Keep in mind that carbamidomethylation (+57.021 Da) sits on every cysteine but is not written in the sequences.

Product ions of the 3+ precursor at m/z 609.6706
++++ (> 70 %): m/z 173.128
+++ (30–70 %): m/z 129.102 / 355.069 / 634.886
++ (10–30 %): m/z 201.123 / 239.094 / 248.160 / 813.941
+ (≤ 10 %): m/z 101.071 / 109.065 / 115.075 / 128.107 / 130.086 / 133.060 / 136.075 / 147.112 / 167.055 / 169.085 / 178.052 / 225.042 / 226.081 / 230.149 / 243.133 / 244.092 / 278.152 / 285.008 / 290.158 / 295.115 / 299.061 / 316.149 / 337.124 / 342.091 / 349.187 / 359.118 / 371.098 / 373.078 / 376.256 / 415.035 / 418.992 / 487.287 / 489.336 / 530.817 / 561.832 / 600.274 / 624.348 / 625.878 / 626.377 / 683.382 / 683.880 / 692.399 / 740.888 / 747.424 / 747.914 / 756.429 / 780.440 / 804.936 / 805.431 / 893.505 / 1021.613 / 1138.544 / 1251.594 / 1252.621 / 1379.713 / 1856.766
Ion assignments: y(1) at 147.11, y(2) at 248.16, y(3) at 376.26, y(4) at 489.34, y(8)^2+ at 487.29, y(11)^2+ at 634.89, y(12)^2+ at 692.40, y(13)^2+ at 756.43, y(14)^2+ at 813.94, b(2) at 201.12, b(3) at 316.15, y(1)-18 at 129.10, y(1)-17 at 130.09, y(2)-18 at 230.15, y(11)-18^2+ at 625.88, y(11)-17^2+ at 626.38, y(12)-17^2+ at 683.88, y(13)-18^2+ at 747.42, y(13)-17^2+ at 747.91, y(14)-18^2+ at 804.94, y(14)-17^2+ at 805.43, a(2) at 173.13, int EI at 243.13, int DQ at 244.09, int DQD at 359.12, Q immonium at 101.07
Rank 1: SLDQDPVVRAQEIKTK 0.99
Explained intensity: 63% | Source protein: Heat shock protein 105 kDa (HSPH1, Q92598) | Measured neutral mass: 1825.990 Da | Stretches of unproven order: S1-L2, P6-V8, R9-E12

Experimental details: The specimen is from Homo sapiens. Recorded for this sample: material: ejaculated spermatozoa. The digesting enzyme was trypsin. Note that fragmentation was by HCD.